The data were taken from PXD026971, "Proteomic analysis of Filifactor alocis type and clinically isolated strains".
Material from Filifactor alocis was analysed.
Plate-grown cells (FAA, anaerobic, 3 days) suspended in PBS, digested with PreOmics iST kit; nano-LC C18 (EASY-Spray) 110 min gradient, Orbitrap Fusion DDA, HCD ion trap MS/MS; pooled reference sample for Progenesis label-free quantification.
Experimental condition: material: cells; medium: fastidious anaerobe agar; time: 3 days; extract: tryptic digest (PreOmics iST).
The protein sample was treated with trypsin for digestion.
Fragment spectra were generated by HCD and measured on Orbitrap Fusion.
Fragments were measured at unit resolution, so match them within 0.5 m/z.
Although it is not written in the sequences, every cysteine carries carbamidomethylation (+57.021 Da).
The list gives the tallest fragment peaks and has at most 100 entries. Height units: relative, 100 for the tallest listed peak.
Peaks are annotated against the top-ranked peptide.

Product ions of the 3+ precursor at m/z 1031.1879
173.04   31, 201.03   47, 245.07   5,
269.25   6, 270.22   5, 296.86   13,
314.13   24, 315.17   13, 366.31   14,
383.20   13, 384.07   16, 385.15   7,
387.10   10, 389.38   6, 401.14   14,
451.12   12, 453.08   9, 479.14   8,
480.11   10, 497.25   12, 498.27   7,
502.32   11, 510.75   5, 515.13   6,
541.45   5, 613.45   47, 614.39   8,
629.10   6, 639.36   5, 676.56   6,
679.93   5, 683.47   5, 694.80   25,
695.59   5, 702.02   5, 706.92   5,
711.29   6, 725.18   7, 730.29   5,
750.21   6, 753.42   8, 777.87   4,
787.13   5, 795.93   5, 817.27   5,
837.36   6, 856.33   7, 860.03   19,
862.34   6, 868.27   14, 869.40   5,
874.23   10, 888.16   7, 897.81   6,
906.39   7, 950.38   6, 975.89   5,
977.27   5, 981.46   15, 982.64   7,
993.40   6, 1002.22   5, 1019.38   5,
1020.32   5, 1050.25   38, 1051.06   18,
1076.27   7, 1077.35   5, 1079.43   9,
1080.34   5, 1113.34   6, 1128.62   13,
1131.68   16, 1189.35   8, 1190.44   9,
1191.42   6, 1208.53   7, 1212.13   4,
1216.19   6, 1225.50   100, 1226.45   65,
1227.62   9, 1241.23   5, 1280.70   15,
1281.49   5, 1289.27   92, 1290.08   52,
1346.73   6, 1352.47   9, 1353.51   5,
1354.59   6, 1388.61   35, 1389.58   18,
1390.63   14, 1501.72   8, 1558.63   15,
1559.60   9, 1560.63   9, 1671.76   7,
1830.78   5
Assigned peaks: nothing assigned
Assignment: no confident match
Precursor neutral mass: 3090.542 Da